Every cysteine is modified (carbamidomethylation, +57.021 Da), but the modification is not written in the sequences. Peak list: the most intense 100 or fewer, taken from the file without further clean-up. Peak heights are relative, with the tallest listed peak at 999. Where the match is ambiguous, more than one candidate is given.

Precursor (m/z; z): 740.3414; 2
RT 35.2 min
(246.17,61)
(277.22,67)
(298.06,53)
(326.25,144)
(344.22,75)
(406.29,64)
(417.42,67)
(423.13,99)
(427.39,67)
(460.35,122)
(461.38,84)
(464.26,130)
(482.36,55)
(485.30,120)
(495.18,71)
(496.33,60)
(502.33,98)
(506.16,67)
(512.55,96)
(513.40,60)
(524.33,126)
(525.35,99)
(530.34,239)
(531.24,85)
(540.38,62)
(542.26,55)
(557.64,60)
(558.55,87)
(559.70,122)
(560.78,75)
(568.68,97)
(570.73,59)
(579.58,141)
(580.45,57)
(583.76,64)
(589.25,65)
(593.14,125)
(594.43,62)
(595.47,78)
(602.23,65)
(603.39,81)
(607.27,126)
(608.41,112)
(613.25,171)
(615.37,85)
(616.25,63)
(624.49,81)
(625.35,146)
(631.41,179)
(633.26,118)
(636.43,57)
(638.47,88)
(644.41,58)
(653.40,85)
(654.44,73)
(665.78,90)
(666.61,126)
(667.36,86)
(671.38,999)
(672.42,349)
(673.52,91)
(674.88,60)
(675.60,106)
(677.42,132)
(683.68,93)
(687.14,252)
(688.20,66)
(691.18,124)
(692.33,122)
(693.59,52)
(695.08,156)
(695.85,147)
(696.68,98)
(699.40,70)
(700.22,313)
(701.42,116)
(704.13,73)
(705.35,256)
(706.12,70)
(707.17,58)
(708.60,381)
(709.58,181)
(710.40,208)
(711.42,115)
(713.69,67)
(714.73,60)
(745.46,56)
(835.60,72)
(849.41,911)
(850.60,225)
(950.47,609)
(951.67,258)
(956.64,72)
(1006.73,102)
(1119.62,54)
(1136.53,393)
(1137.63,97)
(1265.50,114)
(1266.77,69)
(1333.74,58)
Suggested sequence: LTEWTNPNTM[Oxidation]EK (0.98)
Modifications: oxidation on M10
Formula: C63H98N16O23S
Monoisotopic mass: 1478.6711 Da
Precursor error: -2.0 ppm
Neutral mass: 1478.668 Da
Order not shown by the fragments: L1-T2, M10-E11
Assignments:
- 326.25: b3-H2O
- 344.22: b3
- 406.29: y3-NH3
- 423.13: y3
- 502.33: a4
- 524.33: y4
- 530.34: b4
- 531.24: b4 M+1
- 603.39: a5
- 613.25: b5-H2O
- 631.41: b5
- 638.47: y5
- 745.46: b6
- 849.41: y7
- 850.60: y7 M+1
- 950.47: y8
- 956.64: b8
- 1119.62: y9-NH3
- 1136.53: y9
- 1137.63: y9 M+1
- 1265.50: y10
- 1333.74: b11

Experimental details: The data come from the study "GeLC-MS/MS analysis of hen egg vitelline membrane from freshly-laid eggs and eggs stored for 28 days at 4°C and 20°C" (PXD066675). In terms of species, the sample is from Gallus gallus. Experimental condition: strain: Lohmann Tradition laying hens; material: egg vitelline membrane; time: 28 days storage; treatment: storage at 4 °C. Protease for the digest: trypsin. The instrument used was LTQ Orbitrap Velos. Fragment masses are of low resolution, good to about 0.5 m/z.